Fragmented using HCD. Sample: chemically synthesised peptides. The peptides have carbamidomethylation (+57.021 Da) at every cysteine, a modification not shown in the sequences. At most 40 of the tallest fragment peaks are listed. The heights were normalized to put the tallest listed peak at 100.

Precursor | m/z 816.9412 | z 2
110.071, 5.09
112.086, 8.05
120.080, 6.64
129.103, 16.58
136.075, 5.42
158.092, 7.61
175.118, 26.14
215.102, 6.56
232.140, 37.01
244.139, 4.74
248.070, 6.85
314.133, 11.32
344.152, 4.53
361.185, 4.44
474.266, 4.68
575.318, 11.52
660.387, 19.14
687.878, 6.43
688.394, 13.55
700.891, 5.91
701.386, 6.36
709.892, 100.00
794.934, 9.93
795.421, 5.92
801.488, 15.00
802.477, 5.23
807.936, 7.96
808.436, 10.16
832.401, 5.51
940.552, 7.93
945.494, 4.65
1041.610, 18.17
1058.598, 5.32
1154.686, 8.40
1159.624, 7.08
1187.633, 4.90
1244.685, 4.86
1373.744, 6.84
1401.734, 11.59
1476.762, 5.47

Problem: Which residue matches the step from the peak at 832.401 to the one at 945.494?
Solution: Delta = 113.093; match: leucine or isoleucine (L/I) (residue mass 113.084).

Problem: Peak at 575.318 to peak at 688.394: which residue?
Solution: A difference of 113.076 is observed; it matches leucine or isoleucine (L/I), residue mass 113.084.

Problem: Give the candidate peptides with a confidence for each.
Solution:
* VDSCLTRLLTLEGR, probability 0.99

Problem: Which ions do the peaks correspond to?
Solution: 112.086 immonium R-NH3, 158.092 y(1)-NH3, 175.118 y(1), 215.102 b(2), 232.140 y(2), 248.070 internal SC, 344.152 y(3)-NH3, 361.185 y(3), 474.266 y(4), 575.318 y(5), 688.394 y(6), 700.891 y(12)-H2O^2, 701.386 b(12)^2, 709.892 y(12)^2, 801.488 y(7), 807.936 precursor-H2O^2, 808.436 precursor-NH3^2, 832.401 b(7), 940.552 y(8)-NH3, 945.494 b(8), 1041.610 y(9)-NH3, 1154.686 y(10)-NH3, 1159.624 b(10), 1373.744 a(12), 1401.734 b(12)

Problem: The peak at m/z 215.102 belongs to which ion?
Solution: m/z 215.102, ion b(2), the first 2 residues (VD), charge 1+.

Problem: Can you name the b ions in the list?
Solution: b2, b7, b8, b10 and b12.

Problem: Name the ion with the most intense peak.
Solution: Peak m/z 709.892 -> y(12)^2: the last 12 residues (SCLTRLLTLEGR), charge 2+.